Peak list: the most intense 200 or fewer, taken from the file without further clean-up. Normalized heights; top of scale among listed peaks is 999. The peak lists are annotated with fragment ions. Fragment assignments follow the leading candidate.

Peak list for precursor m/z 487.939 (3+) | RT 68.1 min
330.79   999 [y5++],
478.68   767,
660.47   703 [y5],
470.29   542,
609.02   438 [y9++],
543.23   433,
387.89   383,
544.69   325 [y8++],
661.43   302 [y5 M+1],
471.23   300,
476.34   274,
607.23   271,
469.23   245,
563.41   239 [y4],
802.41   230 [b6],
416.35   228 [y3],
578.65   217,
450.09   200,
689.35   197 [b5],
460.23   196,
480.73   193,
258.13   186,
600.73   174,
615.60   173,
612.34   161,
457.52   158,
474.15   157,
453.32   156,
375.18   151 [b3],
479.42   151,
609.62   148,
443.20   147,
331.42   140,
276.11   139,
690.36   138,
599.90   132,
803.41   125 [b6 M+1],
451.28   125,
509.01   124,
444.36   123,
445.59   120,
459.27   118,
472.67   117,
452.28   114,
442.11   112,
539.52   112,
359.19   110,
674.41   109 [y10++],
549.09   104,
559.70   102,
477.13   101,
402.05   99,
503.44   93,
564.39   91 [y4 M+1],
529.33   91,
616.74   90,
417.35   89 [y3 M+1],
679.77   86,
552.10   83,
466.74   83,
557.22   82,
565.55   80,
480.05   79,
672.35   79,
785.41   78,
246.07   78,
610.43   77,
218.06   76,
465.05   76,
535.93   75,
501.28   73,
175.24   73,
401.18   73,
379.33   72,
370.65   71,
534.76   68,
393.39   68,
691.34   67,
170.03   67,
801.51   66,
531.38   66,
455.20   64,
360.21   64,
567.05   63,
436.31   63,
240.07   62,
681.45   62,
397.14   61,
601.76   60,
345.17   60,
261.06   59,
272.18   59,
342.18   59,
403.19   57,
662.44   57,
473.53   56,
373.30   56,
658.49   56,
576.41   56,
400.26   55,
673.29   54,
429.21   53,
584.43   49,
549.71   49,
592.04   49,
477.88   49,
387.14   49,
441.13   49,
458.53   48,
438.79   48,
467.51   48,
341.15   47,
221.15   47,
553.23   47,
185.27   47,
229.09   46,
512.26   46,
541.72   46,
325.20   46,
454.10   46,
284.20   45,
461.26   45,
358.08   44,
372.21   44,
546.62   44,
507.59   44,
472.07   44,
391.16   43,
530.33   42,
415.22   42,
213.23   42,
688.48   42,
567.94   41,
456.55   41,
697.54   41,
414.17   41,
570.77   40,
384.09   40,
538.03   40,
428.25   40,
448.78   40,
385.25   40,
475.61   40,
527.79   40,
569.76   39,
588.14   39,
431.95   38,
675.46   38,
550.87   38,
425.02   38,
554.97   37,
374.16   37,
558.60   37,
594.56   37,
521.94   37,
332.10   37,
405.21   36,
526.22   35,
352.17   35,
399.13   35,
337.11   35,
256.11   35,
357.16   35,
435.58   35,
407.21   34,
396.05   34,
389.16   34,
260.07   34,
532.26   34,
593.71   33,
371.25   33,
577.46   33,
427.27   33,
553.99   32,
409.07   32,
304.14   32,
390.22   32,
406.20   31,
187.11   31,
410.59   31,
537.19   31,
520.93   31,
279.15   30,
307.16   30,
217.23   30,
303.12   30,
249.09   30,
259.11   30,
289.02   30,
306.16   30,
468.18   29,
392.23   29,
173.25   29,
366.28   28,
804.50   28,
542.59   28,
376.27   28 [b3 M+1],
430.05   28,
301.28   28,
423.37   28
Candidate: NMEKWIPFLKR
ID confidence: very strong, 99%
Modified residues: none | Molecular formula: C69H108N18O15S | Calculated mass: 1460.7962 Da | Intensity explained: 22% | Cleavages seen: 7 of 10 | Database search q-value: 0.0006 | Protein match: Bifunctional epoxide hydrolase 2 (Ephx2, P34914) | Protein's organism: Mus musculus | Observed mass: 1460.795 Da | Stretches of unproven order: K4-W5, L9-R11

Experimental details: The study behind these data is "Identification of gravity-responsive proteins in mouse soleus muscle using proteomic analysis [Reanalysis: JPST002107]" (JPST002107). Sample species: Mus musculus. Soleus muscle proteins, apparently split into soluble and insoluble fractions, tryptic digestion, LC-MS/MS data-dependent acquisition on LTQ Orbitrap Elite; Mascot search against UniProt, 1% FDR; label-free quantification in Progenesis. Sample details: strain: C57BL/6J; material: soleus muscle; treatment: hypergravity. The sample was digested using trypsin. Which instrument? LTQ Orbitrap Elite. MS2 resolution: low (0.5 m/z tolerance).